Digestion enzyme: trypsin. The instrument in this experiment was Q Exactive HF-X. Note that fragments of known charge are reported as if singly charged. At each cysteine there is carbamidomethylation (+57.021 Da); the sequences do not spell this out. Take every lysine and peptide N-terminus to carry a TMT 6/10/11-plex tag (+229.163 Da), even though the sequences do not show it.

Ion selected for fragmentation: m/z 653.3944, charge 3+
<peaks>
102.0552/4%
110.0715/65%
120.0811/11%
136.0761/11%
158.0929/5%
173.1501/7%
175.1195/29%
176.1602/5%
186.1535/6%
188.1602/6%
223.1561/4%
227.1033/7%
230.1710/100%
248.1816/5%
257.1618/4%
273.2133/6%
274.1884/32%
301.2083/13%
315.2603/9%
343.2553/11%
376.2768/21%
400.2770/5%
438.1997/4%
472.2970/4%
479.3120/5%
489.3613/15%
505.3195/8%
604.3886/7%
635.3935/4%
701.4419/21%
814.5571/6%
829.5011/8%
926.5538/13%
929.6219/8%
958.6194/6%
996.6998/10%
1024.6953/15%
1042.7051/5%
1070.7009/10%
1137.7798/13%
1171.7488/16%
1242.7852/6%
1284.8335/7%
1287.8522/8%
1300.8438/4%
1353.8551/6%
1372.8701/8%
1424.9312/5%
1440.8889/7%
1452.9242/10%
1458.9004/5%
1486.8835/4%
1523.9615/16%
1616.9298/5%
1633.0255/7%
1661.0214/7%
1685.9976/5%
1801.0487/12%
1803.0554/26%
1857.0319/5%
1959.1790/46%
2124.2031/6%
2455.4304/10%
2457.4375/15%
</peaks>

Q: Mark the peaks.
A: 175.1195 [y(1) +R], 274.1884 [y(2) +V], 1486.8835 [y(12)], 343.2553 [b(1) +I], 472.2970 [b(2) +E], 479.3120 [b(5)^2+ +KGA], 1070.7009 [b(6) +L], 1171.7488 [b(7) +T], 1284.8335 [b(8) +L], 1458.9004 [b(10) +SS], 158.0929 [y(1)-NH3], 257.1618 [y(2)-NH3], 1353.8551 [b(9)-H2O], 1440.8889 [b(10)-H2O], 315.2603 [a(1)], 1042.7051 [a(6)], 102.0552 [immonium E], 230.1710 [tag ion]

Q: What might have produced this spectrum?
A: IEKGALTLSSPEVR, probability 0.99